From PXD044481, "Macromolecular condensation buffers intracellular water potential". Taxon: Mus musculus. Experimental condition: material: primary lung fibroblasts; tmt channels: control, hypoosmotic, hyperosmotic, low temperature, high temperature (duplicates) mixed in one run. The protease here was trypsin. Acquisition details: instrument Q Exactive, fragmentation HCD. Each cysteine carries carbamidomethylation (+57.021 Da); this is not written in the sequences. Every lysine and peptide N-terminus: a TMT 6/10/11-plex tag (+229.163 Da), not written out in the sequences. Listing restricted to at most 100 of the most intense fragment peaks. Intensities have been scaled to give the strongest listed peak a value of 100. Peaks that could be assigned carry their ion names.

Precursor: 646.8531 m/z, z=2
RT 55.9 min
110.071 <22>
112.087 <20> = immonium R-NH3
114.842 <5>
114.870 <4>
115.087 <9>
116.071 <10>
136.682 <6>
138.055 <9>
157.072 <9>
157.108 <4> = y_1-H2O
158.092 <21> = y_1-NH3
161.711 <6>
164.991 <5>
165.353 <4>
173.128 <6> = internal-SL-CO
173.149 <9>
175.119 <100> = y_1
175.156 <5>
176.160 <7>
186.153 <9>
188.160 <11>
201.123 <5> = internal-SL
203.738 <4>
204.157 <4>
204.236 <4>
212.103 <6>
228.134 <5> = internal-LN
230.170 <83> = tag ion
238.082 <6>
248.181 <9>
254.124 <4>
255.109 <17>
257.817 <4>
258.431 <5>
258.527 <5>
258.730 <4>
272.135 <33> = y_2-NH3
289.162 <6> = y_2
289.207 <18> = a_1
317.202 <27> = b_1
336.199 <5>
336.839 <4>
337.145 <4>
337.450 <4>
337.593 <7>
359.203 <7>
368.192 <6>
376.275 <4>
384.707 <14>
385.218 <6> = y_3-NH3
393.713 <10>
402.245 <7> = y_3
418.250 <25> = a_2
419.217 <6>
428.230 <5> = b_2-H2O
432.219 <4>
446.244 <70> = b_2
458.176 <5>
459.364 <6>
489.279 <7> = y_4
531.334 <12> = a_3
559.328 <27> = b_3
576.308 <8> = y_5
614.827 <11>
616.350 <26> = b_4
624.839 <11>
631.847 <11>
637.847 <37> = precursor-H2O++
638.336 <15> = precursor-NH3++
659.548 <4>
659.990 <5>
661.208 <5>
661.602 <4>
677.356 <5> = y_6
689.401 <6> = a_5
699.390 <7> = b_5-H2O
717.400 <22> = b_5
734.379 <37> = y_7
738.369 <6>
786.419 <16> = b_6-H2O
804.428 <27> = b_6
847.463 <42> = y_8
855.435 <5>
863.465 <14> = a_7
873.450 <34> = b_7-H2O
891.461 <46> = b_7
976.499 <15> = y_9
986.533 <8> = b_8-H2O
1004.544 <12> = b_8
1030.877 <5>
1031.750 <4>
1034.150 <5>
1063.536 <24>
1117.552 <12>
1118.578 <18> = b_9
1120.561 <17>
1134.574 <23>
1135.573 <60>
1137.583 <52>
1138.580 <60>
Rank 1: SEIGTSSLNR, probability 99%
Mods: only the fixed ones
Matched intensity: 59%
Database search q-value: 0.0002
Protein match: Terminal uridylyltransferase 4 (Tut4, B2RX14)
Stretches of unproven order: none